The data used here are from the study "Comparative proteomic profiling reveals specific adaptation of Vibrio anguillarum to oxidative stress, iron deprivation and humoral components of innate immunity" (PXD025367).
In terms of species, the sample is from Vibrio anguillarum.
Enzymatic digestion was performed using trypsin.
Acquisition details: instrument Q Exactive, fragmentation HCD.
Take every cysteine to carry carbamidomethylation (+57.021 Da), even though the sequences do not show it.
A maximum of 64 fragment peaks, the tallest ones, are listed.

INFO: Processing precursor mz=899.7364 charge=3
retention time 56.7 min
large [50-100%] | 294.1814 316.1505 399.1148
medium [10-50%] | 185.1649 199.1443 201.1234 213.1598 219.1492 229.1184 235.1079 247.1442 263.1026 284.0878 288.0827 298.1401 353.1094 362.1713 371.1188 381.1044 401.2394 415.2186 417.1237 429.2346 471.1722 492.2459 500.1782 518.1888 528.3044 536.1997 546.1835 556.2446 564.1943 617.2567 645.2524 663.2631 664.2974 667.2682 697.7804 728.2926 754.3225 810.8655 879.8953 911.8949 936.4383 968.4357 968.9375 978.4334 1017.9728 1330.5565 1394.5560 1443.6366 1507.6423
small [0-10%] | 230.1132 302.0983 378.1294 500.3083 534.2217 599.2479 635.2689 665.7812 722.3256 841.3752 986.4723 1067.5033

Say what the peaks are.
399.1148  b4-H2O
294.1814  y2
316.1505  internal-LSD
546.1835  b5-H2O
284.0878  b3-H2O
415.2186  internal-VLSD
429.2346  internal-LSDI
1394.5560  y12
263.1026  internal-DF
201.1234  internal-LS
728.2926  y6
235.1079  internal-DF-CO
911.8949  y16++
968.9375  y17++ M+1
213.1598  internal-VL
185.1649  internal-VL-CO
645.2524  b6-H2O
564.1943  b5
1330.5565  y12-CH4SO
298.1401  internal-LSD-H2O
417.1237  b4
362.1713  internal-DFV
199.1443  internal-VV
556.2446  y4
229.1184  internal-DI
1017.9728  y18++
536.1997  a5
754.3225  y13++
968.4357  y17++
810.8655  y14++
664.2974  y6-CH4SO
247.1442  internal-FV
879.8953  y16-CH4SO++
697.7804  y12++
978.4334  y8
663.2631  b6
219.1492  internal-FV-CO
288.0827  internal-GDD
492.2459  y4-CH4SO
936.4383  y17-CH4SO++
1443.6366  y13-CH4SO
1507.6423  y13
841.3752  y7
302.0983  b3
378.1294  internal-DDF
665.7812  y12-CH4SO++
635.2689  a6
1067.5033  y19++
722.3256  y13-CH4SO++

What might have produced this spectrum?
EGDDFVVLSDILGDEDHLGDM(ox)DFK
Conf.: high
Next best: none

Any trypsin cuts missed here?
The peptide contains none.

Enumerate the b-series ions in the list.
b3, b4, b5 and b6.

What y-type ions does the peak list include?
y2, y4, y6, y7, y8, y12, y13, y14, y16, y17, y18 and y19.

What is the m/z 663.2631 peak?
The m/z 663.2631 peak is b6, meaning the first 6 residues (EGDDFV), charge 1+.